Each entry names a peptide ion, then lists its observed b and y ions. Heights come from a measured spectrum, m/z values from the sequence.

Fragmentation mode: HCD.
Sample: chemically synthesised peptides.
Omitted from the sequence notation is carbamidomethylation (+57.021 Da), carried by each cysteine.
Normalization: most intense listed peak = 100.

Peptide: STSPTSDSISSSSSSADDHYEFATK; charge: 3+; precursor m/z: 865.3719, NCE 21
147.11 4 y1
189.09 21 b2
276.12 10 b3
373.17 3 b4
474.22 3 b5
505.73 3 y8++
561.25 6 b6
676.28 5 b7
685.80 3 y12++
729.31 6 y13++
758.37 5 y6
772.83 5 y14++
816.34 15 y15++
859.86 51 y16++
876.39 4 b9
895.43 3 y7
916.40 18 y17++
959.92 28 y18++
1017.43 26 y19++
1060.95 31 y20++
1111.47 21 y21++
1160.00 100 y22++
1203.51 45 y23++

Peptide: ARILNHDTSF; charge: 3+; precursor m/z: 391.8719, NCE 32
166.09 82 y1
228.15 24 b2
353.21 25 b6++
410.72 98 b7++
454.31 14 b4
461.25 15 b8++
568.36 100 b5

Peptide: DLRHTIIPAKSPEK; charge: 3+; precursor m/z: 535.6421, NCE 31
147.11 13 y1
312.17 24 b5++
368.71 43 b6++
373.21 11 y3
378.72 59 y7++
385.22 2 b3
425.25 25 b7++
435.26 5 y8++
460.24 8 y4
509.30 2 b9++
522.28 5 b4
588.34 6 y5
616.86 2 b11++
623.33 13 b5
659.37 9 y6
729.91 2 b13++
736.41 35 b6
756.43 100 y7
849.49 21 b7
869.51 9 y8

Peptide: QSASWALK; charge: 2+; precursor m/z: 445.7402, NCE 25
147.11 69 y1
216.10 11 b2
259.16 2 y4++
260.20 47 y2
302.68 8 y5++
331.23 82 y3
338.19 17 y6++
381.71 6 y7++
517.31 69 y4
604.35 100 y5
631.28 4 b6
675.38 70 y6
762.41 29 y7

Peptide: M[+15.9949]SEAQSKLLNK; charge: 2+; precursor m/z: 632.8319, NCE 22
147.11 53 y1
235.07 81 b2
261.16 96 y2
364.12 72 b3
374.24 53 y3
435.15 45 b4
487.32 42 y4
515.80 25 y9++
559.78 45 b10++
563.21 28 b5
615.42 30 y5
650.24 27 b6
702.45 57 y6
778.34 29 b7
830.51 54 y7
891.42 44 b8
901.55 100 y8
1004.51 80 b9
1030.59 35 y9
1118.55 45 b10

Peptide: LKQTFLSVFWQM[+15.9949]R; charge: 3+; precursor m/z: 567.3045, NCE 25
175.12 25 y1
318.65 23 y4++
392.18 57 y5++
441.72 9 y6++
450.21 43 y3
485.23 12 y7++
618.36 11 b5
636.29 93 y4
783.36 100 y5
818.48 14 b7
882.43 8 y6
917.55 34 b8
969.46 14 y7
1064.61 11 b9

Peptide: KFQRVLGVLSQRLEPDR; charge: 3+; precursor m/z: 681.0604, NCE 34
175.12 100 y1
276.17 5 b2
386.75 3 b6++
387.20 36 y3
415.26 3 b7++
464.79 4 b8++
516.24 5 y4
521.33 4 b9++
560.33 5 b4
629.33 12 y5
635.35 7 y11++
691.89 7 y12++
706.93 8 b12++
741.43 11 y13++
763.47 4 b13++
827.99 24 b14++
829.50 5 b7
934.03 42 b16++

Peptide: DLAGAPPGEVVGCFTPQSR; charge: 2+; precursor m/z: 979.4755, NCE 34
175.12 3 y1
229.12 7 b2
262.15 6 y2
300.16 4 b3
357.18 9 b4
390.21 2 y3
428.21 3 b5
487.26 14 y4
588.31 4 y5
717.35 11 y13++
735.38 5 y6
765.87 100 y14++
895.41 4 y7
952.43 25 y8
1051.50 18 y9
1150.57 9 y10
1279.61 3 y11
1336.63 8 y12
1433.68 16 y13
1530.74 33 y14
1658.80 1 y16

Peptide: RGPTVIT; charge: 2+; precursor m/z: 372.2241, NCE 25
120.07 31 y1
214.13 1 b2
233.15 8 y2
412.23 10 b4
511.30 100 b5
624.38 38 b6